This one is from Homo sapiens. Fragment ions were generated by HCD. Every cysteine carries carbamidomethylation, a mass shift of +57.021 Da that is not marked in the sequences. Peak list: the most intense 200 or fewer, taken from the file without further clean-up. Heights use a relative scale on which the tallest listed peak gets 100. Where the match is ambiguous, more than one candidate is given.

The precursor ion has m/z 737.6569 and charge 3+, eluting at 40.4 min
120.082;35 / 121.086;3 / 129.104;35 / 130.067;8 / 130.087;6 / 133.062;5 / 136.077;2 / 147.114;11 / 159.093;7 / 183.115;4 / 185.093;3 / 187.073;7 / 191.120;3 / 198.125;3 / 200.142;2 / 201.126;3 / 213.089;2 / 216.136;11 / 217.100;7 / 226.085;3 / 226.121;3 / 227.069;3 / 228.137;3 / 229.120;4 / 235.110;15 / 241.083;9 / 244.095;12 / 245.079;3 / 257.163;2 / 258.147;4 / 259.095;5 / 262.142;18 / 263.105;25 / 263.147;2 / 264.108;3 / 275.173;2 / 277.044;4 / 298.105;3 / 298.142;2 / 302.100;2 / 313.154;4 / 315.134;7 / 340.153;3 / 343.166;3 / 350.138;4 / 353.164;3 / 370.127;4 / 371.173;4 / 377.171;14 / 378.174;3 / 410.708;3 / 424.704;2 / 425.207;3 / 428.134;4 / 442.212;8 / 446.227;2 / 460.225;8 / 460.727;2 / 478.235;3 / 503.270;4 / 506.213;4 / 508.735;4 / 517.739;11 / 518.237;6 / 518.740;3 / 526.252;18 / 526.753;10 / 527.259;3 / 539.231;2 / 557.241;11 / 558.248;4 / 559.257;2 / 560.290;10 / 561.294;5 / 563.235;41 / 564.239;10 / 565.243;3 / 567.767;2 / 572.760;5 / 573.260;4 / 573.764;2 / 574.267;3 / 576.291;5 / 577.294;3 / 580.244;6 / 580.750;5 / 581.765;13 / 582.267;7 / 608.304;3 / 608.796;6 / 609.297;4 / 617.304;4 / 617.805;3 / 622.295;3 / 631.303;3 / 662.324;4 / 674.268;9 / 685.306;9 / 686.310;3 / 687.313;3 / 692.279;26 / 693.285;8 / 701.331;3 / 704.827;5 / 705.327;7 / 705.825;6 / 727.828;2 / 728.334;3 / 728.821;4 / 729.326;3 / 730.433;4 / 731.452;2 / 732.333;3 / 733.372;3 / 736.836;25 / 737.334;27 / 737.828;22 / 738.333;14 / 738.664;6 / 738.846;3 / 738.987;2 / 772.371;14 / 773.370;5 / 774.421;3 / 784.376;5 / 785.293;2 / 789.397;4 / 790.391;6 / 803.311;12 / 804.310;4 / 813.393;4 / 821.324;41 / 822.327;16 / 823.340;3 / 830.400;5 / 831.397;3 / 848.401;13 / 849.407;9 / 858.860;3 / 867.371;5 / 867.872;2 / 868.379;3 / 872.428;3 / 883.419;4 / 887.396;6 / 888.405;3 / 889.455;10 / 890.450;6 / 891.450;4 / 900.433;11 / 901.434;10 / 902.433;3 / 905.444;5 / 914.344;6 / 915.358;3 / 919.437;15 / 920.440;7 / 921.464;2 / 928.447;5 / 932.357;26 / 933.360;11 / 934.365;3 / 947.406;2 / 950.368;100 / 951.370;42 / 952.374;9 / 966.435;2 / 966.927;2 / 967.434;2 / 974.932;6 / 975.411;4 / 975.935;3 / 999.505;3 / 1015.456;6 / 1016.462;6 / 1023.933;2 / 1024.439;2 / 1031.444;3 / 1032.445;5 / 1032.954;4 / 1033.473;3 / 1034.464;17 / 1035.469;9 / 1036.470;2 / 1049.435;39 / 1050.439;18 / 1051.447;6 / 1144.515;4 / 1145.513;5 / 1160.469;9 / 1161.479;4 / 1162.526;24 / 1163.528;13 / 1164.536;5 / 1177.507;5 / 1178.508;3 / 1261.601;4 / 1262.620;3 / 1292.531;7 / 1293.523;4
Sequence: FDSKPSWADQVEEEGEDDK
Conf.: very high, 99%
Mods: none; Formula: C94H135N23O39; Calculated monoisotopic mass: 2209.9288 Da; Error: +9.1 ppm; Share of listed intensity explained: 69%; Taxon: Homo sapiens; Order not shown by the fragments: P5-S6
Fragment assignments:
- imm F, 120.082
- imm F iso1, 121.086
- y1-H2O, 129.104
- y1-NH3, 130.087
- y1, 147.114
- imm W, 159.093
- internal-PS, 185.093
- internal-AD, 187.073
- internal-SK-H2O, 198.125
- internal-QV-CO, 200.142
- internal-VE-CO, 201.126
- internal-SK, 216.136
- internal-ED-H2O, 227.069
- internal-QV, 228.137
- internal-VE, 229.120
- a2, 235.110
- internal-EE-H2O, 241.083
- internal-DQ, 244.095
- internal-ED, 245.079
- internal-EE, 259.095
- y2, 262.142
- b2, 263.105
- y2 iso1, 263.147
- b2 iso1, 264.108
- internal-GED, 302.100
- internal-ADQ, 315.134
- internal-DQV, 343.166
- b3, 350.138
- internal-PSW-H2O, 353.164
- internal-PSW, 371.173
- y3, 377.171
- y3 iso1, 378.174
- b7^2, 424.704
- b7^2 iso1, 425.207
- internal-PSWA, 442.212
- b8^2, 460.225
- b8^2 iso1, 460.727
- b4, 478.235
- y4, 506.213
- b9-H2O^2, 508.735
- b9^2, 517.739
- b9^2 iso1, 518.237
- b9^2 iso2, 518.740
- internal-PSWAD, 557.241
- internal-PSWAD iso1, 558.248
- y5, 563.235
- y5 iso1, 564.239
- y5 iso2, 565.243
- b10-H2O^2, 572.760
- b10-H2O^2 iso1, 573.260
- b10-H2O^2 iso2, 573.764
- b10-H2O^2 iso3, 574.267
- y10-H2O^2, 580.244
- y10-H2O^2 iso1, 580.750
- b10^2, 581.765
- b10^2 iso1, 582.267
- b11-H2O^2, 622.295
- b11^2, 631.303
- b6, 662.324
- y6-H2O, 674.268
- y6, 692.279
- y6 iso1, 693.285
- y7-H2O, 803.311
- y7-H2O iso1, 804.310
- y7, 821.324
- y7 iso1, 822.327
- b7-H2O, 830.400
- b7-H2O iso1, 831.397
- b7, 848.401
- b7 iso1, 849.407
- y15-NH3^2, 858.860
- y15^2, 867.371
- y15^2 iso1, 867.872
- y15^2 iso2, 868.379
- a8, 891.450
- b8, 919.437
- b8 iso1, 920.440
- y8-H2O, 932.357
- y8-H2O iso1, 933.360
- y8-H2O iso2, 934.365
- y8, 950.368
- y8 iso1, 951.370
- y8 iso2, 952.374
- y17^2, 974.932
- b17^2, 975.411
- b9-H2O, 1016.462
- b18-H2O^2, 1023.933
- b18-H2O^2 iso1, 1024.439
- y18^2, 1032.445
- y18^2 iso1, 1032.954
- b9, 1034.464
- b9 iso1, 1035.469
- b9 iso2, 1036.470
- y9, 1049.435
- y9 iso1, 1050.439
- y9 iso2, 1051.447
- b10-H2O, 1144.515
- b10-NH3, 1145.513
- y10-NH3, 1160.469
- y10-NH3 iso1, 1161.479
- b10, 1162.526
- b10 iso1, 1163.528
- b10 iso2, 1164.536
- y10, 1177.507
- y10 iso1, 1178.508
- b11, 1261.601
- y11, 1292.531
- y11 iso1, 1293.523